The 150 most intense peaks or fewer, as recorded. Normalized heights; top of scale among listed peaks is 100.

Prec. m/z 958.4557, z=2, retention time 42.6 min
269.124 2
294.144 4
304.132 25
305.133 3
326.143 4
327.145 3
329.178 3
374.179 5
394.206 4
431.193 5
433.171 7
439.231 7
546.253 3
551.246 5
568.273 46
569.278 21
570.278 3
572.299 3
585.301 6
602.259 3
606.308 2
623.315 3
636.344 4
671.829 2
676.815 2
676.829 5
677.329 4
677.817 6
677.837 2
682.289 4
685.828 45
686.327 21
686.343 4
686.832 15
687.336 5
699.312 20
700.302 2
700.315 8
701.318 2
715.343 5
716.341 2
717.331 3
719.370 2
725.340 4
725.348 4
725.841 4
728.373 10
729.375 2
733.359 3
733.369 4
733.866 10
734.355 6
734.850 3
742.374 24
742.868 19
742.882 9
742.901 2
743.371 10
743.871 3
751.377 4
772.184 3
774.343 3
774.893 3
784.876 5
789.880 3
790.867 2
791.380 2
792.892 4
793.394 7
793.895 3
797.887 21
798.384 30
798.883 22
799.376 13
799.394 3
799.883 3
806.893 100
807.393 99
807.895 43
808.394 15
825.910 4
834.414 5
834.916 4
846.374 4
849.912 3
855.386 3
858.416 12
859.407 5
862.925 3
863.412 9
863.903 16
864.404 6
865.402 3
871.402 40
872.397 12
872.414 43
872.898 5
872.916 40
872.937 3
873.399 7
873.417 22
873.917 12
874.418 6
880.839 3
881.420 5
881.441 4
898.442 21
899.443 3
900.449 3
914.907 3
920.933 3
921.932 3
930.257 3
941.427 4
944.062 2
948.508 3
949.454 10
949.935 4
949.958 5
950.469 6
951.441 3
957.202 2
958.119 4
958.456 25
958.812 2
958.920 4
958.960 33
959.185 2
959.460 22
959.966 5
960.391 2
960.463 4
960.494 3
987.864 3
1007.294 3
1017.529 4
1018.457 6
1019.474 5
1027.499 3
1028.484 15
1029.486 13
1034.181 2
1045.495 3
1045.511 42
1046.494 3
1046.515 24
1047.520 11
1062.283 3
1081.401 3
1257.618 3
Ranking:
* QTVGHLDFFPNGGIEMPG, 0.99
Modifications: none
Molecular formula: C86H126N22O26S
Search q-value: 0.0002
Protein match: Pancreatic triacylglycerol lipase (Pnlip, Q6P8U6)
Residues: 236-253
Protein's organism: Mus musculus
Assignments: 806.893 -> b15(2+); 807.393 -> b15(2+) 13C; 568.273 -> internal PNGGIE; 685.828 -> b13(2+); 807.895 -> b15(2+) 13C2; 872.414 -> b16(2+); 1045.511 -> b9; 871.402 -> y9; 872.916 -> b16(2+) 13C; 958.960 -> p(2+) 13C; 798.384 -> b15-NH3(2+); 304.132 -> y3; 958.456 -> p(2+); 742.374 -> b14(2+); 1046.515 -> b9 13C; 959.460 -> p(2+) 13C2; 798.883 -> b15-NH3(2+) 13C; 873.417 -> b16(2+) 13C2; 898.442 -> b8; 686.327 -> b13(2+) 13C; 797.887 -> b15-H2O(2+); 569.278 -> internal PNGGIE 13C; 742.868 -> b14(2+) 13C; 863.903 -> b16-NH3(2+); 808.394 -> b15(2+) 13C3; 1028.484 -> b9-NH3; 686.832 -> b13(2+) 13C2; 1029.486 -> b9-NH3 13C; 873.917 -> b16(2+) 13C3; 1047.520 -> b9 13C2; 949.454 -> p-H2O(2+); 743.371 -> b14(2+) 13C2; 733.866 -> b14-NH3(2+); 742.882 -> b14(2+) 13C; 863.412 -> b16-H2O(2+); 433.171 -> y4; 439.231 -> internal PNGGI; 1018.457 -> y10; 734.355 -> b7-NH3; 864.404 -> b16-NH3(2+) 13C; 881.420 -> b8-NH3; 949.958 -> p-H2O(2+) 13C; 687.336 -> b13(2+) 13C3; 676.829 -> b13-H2O(2+); 431.193 -> internal GIEM; 959.966 -> p(2+) 13C3; 677.329 -> b13-H2O(2+) 13C; 636.344 -> b6; 733.369 -> b14-H2O(2+); 949.935 -> p-NH3(2+); 326.143 -> internal PNGG; 751.377 -> b7; 899.443 -> b8 13C; 733.359 -> b7-H2O; 1027.499 -> b9-H2O; 329.178 -> b3; 774.343 -> y8; 305.133 -> y3 13C; 743.871 -> b14(2+) 13C3; 900.449 -> b8 13C2; 570.278 -> internal PNGGIE 13C2; 546.253 -> y5; 920.933 -> b17(2+); 269.124 -> internal PNG

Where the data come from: Origin (species): Mus musculus. Sample details: material: pancreas; extract: endogenous peptide extract. Enzyme field: none; sample not digested. The experiment used timsTOF HT as its mass spectrometer.